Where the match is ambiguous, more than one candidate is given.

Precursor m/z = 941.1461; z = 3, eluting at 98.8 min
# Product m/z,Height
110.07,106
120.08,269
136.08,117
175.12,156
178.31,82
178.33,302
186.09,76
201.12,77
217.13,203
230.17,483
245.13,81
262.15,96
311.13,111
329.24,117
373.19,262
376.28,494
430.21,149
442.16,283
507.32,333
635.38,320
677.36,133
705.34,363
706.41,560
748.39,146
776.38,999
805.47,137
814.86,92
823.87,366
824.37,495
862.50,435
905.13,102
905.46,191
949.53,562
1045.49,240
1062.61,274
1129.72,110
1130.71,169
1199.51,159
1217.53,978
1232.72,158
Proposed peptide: (+229.16)-VSC(+57.02)EAPGDGDPFQGLLSGVAQMK(+229.16) [secure]
Modified residues: a TMT 6/10/11-plex tag on the N-terminus, carbamidomethylation on C3 and a TMT 6/10/11-plex tag on K23 | Elemental formula: C116[13C]8H199N29[15N]2O39S2 | Calculated mass: 2820.4192 Da | Mass error: -1.0 ppm | Share of listed intensity explained: 76% | Backbone bonds with an ion: 14 of 22 | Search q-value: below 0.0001 | Precursor neutral mass: 2820.416 Da | Stretches of unproven order: S2-E4, P6-D8, G9-D10, P11-Q13, G14-L15
Ion assignments: 776.38 [b5]; 1217.53 [b10]; 949.53 [y7]; 706.41 [y4]; 376.28 [y1]; 230.17 [cleaved tag]; 862.50 [y6]; 705.34 [b4]; 507.32 [y2]; 635.38 [y3]; 442.16 [internal-PGDGD]; 1062.61 [y8]; 120.08 [imm. F]; 373.19 [internal-PFQ]; 1045.49 [b8]; 217.13 [internal-PF-28]; 1199.51 [b10-18]; 1232.72 [y10]; 430.21 [internal-PFQG]; 748.39 [a5]; 805.47 [y5]; 329.24 [b1]; 245.13 [internal-PF]; 201.12 [internal-LS]; 186.09 [internal-QG]

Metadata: Taxon: Homo sapiens. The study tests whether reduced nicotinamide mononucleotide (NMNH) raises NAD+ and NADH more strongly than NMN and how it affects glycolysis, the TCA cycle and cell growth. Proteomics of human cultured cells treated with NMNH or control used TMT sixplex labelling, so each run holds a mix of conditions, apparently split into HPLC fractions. Digested with trypsin. Instrument: Orbitrap Fusion Lumos (fragmentation by HCD).